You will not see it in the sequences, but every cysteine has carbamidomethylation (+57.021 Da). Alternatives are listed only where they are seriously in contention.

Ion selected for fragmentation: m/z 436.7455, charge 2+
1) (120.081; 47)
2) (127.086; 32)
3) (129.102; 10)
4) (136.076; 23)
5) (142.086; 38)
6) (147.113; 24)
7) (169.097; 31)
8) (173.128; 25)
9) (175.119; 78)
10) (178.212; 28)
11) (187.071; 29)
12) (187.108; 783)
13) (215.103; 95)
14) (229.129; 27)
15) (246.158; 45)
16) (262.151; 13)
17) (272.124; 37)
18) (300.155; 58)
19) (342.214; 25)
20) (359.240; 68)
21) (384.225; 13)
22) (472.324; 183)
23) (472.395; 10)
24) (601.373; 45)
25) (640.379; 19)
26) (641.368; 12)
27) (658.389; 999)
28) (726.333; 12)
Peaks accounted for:
| m/z | ion |
|---|---|
| 175.119 | y1 |
| 246.158 | y2 |
| 359.240 | y3 |
| 472.324 | y4 |
| 601.373 | y5 |
| 658.389 | y6 |
| 215.103 | b2 |
| 272.124 | b3 |
| 229.129 | y2-NH3 |
| 342.214 | y3-NH3 |
| 640.379 | y6-H2O |
| 641.368 | y6-NH3 |
| 187.108 | a2 |
| 187.071 | int GE |
| 300.155 | int GEL |
Best match: DVGELLAR (confident)
Modified residues: none | Elemental formula: C37H65N11O13 | Monoisotopic mass: 871.4763 Da | Error: +0.1 ppm | Bonds covered: 6 of 7 | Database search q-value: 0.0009 | Measured neutral mass: 871.476 Da

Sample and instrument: The study's record names Spodoptera frugiperda and Trichoplusia ni. Conditions of this sample: strain: High Five; material: cells; extract: tryptic peptides, high pH reversed-phase prefractionated; method: MaxQuant Andromeda peak list, HCD FTMS. Enzymatic digestion was performed using trypsin. Charge deconvolution was applied to those fragments whose charge was readable.